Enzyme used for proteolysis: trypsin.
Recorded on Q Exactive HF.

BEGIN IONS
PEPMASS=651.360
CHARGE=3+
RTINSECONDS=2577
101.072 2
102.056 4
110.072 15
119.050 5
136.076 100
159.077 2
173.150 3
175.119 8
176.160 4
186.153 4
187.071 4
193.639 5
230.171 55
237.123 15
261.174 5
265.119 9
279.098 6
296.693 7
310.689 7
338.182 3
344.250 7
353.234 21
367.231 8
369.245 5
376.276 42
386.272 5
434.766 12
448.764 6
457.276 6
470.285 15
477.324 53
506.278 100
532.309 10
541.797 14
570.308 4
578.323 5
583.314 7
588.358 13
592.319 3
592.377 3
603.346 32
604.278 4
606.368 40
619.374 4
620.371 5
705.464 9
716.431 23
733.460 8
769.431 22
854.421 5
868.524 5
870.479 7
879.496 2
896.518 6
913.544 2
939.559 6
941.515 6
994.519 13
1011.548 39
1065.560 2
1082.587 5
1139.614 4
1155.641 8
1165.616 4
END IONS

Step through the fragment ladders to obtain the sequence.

With m/z 651.360 and charge 3+, the precursor has a neutral mass of 1951.058 Da.

y ions read from the C-terminal end; the starting point is water plus a proton (19.018):
y1 376.276: +357.258 = K(+229.16)
y2 477.324: +101.048 = T
y3 606.368: +129.044 = E
y4 769.431: +163.063 = Y
y5 870.479: +101.048 = T
y6 941.515: +71.036 = A
From the final y ion to the full peptide (MH+): 1010.55 = an open gap

b ions: N-terminus first, starting mass one proton (1.007):
b1 386.272: +385.265 = R with the terminal +229.16
b3 620.371: +234.099 = a gap consistent with A + Y, or F + S, or H + P
b4 733.460: +113.089 = L/I
b5 896.518: +163.058 = Y
b6 1011.548: +115.030 = D
b7 1082.587: +71.039 = A

Reading, N- to C-terminus: [+229.1629]-R<gap 234.099>LYDATYETK[+229.1629] (unresolved stretches are given as masses). L = Leu or Ile.

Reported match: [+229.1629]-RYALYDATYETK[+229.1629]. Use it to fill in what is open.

234.099 = YA (calculated 234.100)
Total: 1951.046 Da calculated, 1951.058 Da from the precursor.

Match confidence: secure, 99%
Identified fragments:
102.056,imm(E)
136.076,imm(Y)
159.077,internal DA-CO
187.071,internal DA
193.639,b(1)++
230.171,intact tag
237.123,internal TY-CO
265.119,internal TY
279.098,internal YD
310.689,b(3)++
367.231,b(4)++
376.276,y(1)
386.272,b(1)
448.764,b(5)++
477.324,y(2)
506.278,b(6)++
532.309,b(2)-NH3
541.797,b(7)++
583.314,b(8)-H2O++
588.358,y(3)-H2O
592.319,b(8)++
592.377,a(3)
603.346,b(3)-NH3
606.368,y(3)
620.371,b(3)
705.464,a(4)
716.431,b(4)-NH3
733.460,b(4)
769.431,y(4)
868.524,a(5)
870.479,y(5)
879.496,b(5)-NH3
896.518,b(5)
941.515,y(6)
994.519,b(6)-NH3
1011.548,b(6)
1065.560,b(7)-NH3
1082.587,b(7)
1165.616,b(8)-H2O